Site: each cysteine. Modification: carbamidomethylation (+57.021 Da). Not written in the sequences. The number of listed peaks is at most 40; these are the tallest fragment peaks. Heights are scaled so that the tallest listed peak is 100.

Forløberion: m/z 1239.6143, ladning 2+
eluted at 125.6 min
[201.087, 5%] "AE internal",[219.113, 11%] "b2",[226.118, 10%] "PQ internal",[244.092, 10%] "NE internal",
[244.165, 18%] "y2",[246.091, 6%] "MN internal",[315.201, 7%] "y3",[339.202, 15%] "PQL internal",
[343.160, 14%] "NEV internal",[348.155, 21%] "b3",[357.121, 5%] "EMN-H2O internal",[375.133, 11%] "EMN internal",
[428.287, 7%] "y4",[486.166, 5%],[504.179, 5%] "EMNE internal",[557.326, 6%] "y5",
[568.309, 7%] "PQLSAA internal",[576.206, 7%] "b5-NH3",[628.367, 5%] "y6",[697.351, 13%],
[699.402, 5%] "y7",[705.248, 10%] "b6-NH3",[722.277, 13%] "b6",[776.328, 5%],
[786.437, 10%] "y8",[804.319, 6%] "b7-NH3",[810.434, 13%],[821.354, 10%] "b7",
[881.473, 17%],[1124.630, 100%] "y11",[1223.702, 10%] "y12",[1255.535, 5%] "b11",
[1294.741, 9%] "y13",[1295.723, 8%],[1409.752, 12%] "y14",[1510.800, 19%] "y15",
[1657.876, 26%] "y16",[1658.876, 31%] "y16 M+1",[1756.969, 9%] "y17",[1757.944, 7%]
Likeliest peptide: FAEMNEVFTDAVPQLSAAELAPK (0.99)
PTMs: none
Molecular formula: C111H172N26O36S
Theoretical neutral mass: 2477.2148 Da
Precursor mass error: -0.3 ppm
Protein: Valine--tRNA ligase (valS, Q5LP30)
Location: 721-743
Precursor neutral mass: 2477.214 Da

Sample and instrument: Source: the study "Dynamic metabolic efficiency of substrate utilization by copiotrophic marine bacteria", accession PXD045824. Organisms in this study: Alteromonas macleodii and Ruegeria pomeroyi DSS-3. Sample conditions: strain: DSS-3; material: cells; medium: acetate. The digesting enzyme was trypsin. The data come from Orbitrap Fusion.